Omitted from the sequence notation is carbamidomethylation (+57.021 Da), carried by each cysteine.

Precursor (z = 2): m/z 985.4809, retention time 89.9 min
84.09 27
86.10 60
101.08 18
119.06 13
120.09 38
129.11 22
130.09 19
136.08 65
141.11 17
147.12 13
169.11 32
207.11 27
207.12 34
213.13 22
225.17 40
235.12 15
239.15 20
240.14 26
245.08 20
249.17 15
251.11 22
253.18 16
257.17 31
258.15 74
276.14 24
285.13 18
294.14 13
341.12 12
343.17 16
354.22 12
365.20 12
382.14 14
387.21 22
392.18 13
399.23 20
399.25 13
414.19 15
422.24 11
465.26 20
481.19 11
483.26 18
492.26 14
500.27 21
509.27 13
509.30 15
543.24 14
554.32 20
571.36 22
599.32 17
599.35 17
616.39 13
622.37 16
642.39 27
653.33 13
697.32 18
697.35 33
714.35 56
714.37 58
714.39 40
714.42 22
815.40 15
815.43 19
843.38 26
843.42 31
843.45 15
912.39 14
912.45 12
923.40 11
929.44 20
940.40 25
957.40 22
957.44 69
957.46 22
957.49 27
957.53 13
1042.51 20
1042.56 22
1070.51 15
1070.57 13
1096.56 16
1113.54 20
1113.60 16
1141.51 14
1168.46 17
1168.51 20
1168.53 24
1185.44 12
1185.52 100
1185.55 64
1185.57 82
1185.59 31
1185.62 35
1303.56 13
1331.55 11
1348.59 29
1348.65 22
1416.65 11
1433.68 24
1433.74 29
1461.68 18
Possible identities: {"RLETVDENIDYLSFQK": "99%"}
Precursor mass error: -16.2 ppm
Explained intensity: 26%
Explained peaks: 258.15 (y2-NH3) | 392.18 (int IDY) | 399.23 (b3) | 422.24 (y3) | 483.26 (b4-NH3) | 492.26 (y4-NH3) | 500.27 (b4) | 509.27 (y4) | 571.36 (a5) | 599.35 (b5) | 622.37 (y5) | 697.35 (b6-NH3) | 714.37 (b6) | 815.43 (a7) | 843.42 (b7) | 912.45 (b15²⁺) | 940.40 (b8-NH3) | 957.46 (b8) | 1042.56 (a9) | 1070.57 (b9) | 1168.53 (b10-NH3) | 1185.57 (b10) | 1348.65 (b11) | 1461.68 (b12)

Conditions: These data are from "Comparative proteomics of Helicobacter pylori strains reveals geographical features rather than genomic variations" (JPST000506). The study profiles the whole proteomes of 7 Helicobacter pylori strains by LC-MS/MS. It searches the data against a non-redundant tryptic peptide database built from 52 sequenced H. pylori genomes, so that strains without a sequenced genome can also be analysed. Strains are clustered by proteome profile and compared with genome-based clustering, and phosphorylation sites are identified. Proteins were proteolysed with trypsin.